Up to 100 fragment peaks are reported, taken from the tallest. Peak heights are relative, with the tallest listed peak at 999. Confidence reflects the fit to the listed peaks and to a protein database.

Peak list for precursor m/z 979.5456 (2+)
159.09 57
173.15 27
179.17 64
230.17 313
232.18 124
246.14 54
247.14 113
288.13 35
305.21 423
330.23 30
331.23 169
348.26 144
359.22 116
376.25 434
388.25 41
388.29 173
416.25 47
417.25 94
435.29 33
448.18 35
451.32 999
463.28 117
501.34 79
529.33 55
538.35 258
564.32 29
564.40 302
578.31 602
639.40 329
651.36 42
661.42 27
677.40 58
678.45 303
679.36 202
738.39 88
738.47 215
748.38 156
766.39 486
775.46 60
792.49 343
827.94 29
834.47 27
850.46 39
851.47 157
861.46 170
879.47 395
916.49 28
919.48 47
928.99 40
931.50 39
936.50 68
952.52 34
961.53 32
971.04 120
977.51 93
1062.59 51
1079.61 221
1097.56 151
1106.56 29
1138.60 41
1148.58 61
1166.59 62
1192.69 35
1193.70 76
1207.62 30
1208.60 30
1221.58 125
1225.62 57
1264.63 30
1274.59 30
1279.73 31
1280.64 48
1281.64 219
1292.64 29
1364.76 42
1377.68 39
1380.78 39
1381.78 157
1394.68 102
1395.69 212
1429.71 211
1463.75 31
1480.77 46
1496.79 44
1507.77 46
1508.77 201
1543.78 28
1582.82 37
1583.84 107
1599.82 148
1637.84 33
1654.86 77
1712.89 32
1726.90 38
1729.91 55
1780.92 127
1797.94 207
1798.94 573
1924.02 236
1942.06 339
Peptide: [+304.2071]-ASDTSITWNNLK[+304.2071]
Conf.: 99%
Lower-ranked matches: -
Mods: a TMTpro tag on the N-terminus and a TMTpro tag on K12; Calculated monoisotopic mass: 1957.0766 Da; Mass error: +0.0 ppm; Backbone bonds with an ion: 10 of 11; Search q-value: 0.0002; Stretches of unproven order: T7-W8
Fragment ions: 451.32 [y1], 578.31 [b3], 766.39 [b5], 376.25 [b1], 305.21 [intact tag], 879.47 [b6], 792.49 [y4], 678.45 [y3], 564.40 [y2], 1079.61 [y6], 679.36 [b4], 861.46 [b6-H2O], 851.47 [a6], 748.38 [b5-H2O], 348.26 [a1], 971.04 [precursor-NH3²⁺], 463.28 [b2], 1394.68 [b10], 738.39 [a5], 1166.59 [b8], 1148.58 [b8-H2O], 775.46 [y4-NH3], 159.09 [immonium W], 1062.59 [y6-NH3], 1280.64 [b9], 1507.77 [b11], 651.36 [a4], 1138.60 [a8], 1380.78 [y9], 1582.82 [y11], 288.13 [internal-TW], 1192.69 [y7], 435.29 [a2], 961.53 [y5-NH3], 1279.73 [y8], 661.42 [y3-NH3]

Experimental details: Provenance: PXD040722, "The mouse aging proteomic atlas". The analysed material came from Mus musculus. Experimental condition: strain: C57BL/6J; genotype: wild type; mixed in run: ages 6, 15, 24 and 30 months. Protein cleavage by trypsin. Instrument used: Orbitrap Fusion Lumos.